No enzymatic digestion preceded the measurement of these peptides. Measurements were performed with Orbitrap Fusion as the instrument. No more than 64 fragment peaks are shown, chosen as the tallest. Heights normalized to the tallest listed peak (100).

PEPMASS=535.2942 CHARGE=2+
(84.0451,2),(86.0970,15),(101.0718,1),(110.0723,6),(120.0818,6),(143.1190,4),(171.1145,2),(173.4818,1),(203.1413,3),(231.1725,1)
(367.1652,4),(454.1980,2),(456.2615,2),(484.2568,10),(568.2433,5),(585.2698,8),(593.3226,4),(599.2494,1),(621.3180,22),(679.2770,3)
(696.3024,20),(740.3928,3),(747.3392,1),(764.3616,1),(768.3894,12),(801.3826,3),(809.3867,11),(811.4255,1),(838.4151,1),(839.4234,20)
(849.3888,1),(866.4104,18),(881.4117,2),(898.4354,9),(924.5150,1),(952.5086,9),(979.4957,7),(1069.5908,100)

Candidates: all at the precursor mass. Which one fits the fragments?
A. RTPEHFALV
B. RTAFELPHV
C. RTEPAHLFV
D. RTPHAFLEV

A, i.e. RTPEHFALV.

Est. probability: 99%
Peaks accounted for: p (1069.5908); b5 (621.3180); b7 (839.4234); L/I immonium (86.0970); b6 (768.3894); b4 (484.2568); b8 (952.5086); F immonium (120.0818); H immonium (110.0723); a5 (593.3226); a6 (740.3928); E-H2O immonium (84.0451); a4 (456.2615); a8 (924.5150); a7 (811.4255); y2 (231.1725)
Likely interfering peptide: GLPPGDSNQLA, charge 2, m/z 534.77; its peaks: b2 (171.1145); y2 (203.1413); y8 (801.3826); b9 (866.4104); y9 (898.4354); b10 (979.4957)